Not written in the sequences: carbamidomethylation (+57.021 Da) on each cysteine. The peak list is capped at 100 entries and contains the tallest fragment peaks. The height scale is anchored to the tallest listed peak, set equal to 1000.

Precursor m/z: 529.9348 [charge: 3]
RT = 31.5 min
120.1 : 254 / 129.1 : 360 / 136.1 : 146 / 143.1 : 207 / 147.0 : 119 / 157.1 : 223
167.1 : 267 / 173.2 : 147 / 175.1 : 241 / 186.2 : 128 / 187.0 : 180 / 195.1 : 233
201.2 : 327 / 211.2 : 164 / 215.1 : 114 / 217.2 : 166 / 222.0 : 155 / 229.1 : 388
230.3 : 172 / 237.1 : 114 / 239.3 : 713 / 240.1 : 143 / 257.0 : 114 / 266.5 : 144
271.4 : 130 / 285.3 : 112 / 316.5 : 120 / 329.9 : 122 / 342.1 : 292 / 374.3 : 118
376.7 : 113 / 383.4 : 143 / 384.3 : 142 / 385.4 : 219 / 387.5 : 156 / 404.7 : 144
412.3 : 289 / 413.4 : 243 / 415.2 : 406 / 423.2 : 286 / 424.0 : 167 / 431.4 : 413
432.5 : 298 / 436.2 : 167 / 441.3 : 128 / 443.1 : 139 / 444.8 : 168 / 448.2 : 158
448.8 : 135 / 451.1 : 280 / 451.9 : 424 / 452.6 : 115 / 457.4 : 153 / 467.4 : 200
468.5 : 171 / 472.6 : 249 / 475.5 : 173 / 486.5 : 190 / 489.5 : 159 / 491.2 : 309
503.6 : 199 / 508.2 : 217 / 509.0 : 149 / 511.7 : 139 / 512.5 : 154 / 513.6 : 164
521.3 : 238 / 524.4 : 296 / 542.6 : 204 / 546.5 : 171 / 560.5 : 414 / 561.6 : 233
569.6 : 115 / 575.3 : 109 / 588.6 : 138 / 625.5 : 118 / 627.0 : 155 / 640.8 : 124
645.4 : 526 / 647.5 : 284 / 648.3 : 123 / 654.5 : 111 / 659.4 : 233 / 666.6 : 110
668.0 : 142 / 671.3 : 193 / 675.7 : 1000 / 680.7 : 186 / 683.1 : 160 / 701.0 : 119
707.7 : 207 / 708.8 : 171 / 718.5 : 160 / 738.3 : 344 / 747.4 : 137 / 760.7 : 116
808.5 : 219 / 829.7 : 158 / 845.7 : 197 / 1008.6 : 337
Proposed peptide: THPMIAETFEGAKR [0.99]
PTMs: none
Elemental formula: C69H110N20O21S
Intensity explained: 22%
Bonds covered: 10 of 13
Measured neutral mass: 1586.783 Da
Order not shown by the fragments: T1-H2, A6-E7, A12-K13
Peak labels: 120.1 (immonium F); 175.1 (y1); 211.2 (a2); 239.3 (b2); 374.3 (y3); 431.4 (y4); 441.3 (b8^2+); 467.4 (b4); 560.5 (y5); 627.0 (y11^2+); 675.7 (y12^2+); 707.7 (b13^2+ or y6); 808.5 (y7); 1008.6 (y9)

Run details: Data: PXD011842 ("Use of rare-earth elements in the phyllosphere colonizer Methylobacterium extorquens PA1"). The sample material stems from Methylorubrum extorquens PA1. Sample details: strain: PA1; material: bacterial cells. Enzymatic digestion was performed using trypsin. How were the spectra acquired? On Orbitrap Fusion, using HCD. Low-resolution MS/MS; allow 0.5 m/z on fragment masses.